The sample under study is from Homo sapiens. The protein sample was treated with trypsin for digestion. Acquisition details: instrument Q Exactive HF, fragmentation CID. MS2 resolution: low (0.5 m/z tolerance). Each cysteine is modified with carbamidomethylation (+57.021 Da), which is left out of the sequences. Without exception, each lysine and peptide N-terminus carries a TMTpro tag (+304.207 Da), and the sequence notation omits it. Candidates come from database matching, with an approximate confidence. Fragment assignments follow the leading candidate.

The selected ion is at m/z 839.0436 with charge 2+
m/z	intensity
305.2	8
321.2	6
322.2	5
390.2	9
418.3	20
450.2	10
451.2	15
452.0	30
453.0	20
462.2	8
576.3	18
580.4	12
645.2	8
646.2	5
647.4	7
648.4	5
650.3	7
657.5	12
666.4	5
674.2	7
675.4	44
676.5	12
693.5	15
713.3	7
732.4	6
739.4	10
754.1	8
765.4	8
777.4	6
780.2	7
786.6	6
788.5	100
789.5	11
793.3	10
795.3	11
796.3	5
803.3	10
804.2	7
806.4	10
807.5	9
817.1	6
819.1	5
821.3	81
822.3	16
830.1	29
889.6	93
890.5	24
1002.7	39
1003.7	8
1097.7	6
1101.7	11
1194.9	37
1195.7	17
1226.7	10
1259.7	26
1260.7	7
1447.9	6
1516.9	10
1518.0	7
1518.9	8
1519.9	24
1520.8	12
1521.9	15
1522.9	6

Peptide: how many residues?
Number of residues: 10.

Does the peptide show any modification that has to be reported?
Nope.

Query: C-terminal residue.
K = lysine.

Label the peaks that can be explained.
390.2 is a1 | 418.3 is b1 | 451.2 is y1 | 576.3 is b3 | 580.4 is y2 | 647.4 is a4 | 657.5 is b4-18 | 675.4 is b4 | 676.5 is b4 iso1 | 693.5 is y3 | 788.5 is b5 | 789.5 is b5 iso1 | 830.1 is precursor-18^2 | 889.6 is y5 | 890.5 is y5 iso1 | 1002.7 is y6 | 1003.7 is y6 iso1 | 1097.7 is b8 | 1101.7 is y7 | 1226.7 is b9 | 1259.7 is y9 | 1260.7 is y9 iso1

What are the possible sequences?
LGTVLPVIEK
Match confidence: confident

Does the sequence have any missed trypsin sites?
Zero missed sites.

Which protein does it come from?
Small subunit processome component 20 homolog (UTP20, O75691), residues 2403 to 2412.